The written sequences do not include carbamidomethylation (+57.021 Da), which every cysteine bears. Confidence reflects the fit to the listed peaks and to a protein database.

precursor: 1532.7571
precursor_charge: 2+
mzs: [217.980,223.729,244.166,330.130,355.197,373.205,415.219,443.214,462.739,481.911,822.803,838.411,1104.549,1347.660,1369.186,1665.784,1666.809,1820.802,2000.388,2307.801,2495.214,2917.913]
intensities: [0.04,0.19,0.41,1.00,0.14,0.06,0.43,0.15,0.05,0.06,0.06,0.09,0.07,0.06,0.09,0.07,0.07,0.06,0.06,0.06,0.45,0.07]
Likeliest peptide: VDDIKPENFDLIFTALESDDAMVIEPK
P(correct): 60%
Neutral mass: 3063.500 Da
Matched peaks: y2 244.166 | b3 330.130 | y3-H2O 355.197 | y3 373.205 | a4 415.219 | b4 443.214

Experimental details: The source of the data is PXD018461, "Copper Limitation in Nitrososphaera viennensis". The sample was prepared from Nitrososphaera viennensis EN76. Sample conditions: strain: EN76; material: cells; treatment: copper limitation (TETA chelator); time: 13 days; extract: TRIzol protein extract. Digested with trypsin. Analysis was carried out on Q Exactive Plus. Fragment peaks have been charge-reduced to 1+ wherever their charge could be determined.